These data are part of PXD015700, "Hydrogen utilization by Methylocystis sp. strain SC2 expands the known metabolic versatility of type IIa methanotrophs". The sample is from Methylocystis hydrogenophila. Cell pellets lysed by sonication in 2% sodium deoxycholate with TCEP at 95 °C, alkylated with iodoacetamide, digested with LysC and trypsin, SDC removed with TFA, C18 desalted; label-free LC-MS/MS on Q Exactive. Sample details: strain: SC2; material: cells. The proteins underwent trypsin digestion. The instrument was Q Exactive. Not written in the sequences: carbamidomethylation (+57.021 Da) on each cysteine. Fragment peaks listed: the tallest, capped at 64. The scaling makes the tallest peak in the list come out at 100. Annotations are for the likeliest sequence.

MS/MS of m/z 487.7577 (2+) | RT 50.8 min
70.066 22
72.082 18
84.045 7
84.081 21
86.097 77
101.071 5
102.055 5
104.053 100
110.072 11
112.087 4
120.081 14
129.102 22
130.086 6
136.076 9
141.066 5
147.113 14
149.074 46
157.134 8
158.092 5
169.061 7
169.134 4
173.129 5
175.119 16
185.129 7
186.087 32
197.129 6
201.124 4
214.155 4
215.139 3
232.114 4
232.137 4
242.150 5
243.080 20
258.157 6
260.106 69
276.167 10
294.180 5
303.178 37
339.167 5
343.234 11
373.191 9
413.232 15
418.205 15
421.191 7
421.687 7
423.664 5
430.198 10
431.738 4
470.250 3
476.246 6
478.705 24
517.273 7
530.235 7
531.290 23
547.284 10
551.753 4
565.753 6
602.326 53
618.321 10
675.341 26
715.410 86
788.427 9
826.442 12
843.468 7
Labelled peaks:
y1 175.119
y2 232.137
y3 303.178
y4 418.205
y5 531.290
y6 602.326
y7 715.410
y8 843.468
b2 260.106
b3 373.191
y1-NH3 158.092
y8-NH3 826.442
y8-H2O 2+ 413.232
b2-NH3 243.080
a2 232.114
int LA-CO 157.134
int LA 185.129
int QL-CO 214.155
int QL 242.150
immonium Q-NH3 84.045
immonium L/I 86.097
immonium Q 101.071
immonium M 104.053
immonium R-NH3 112.087
Plausible peptides: {"MQLALDAGR": "near certain, 99%"}
Formula: C40H71N13O13S | Calculated monoisotopic mass: 973.5015 Da | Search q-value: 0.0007 | Measured neutral mass: 973.501 Da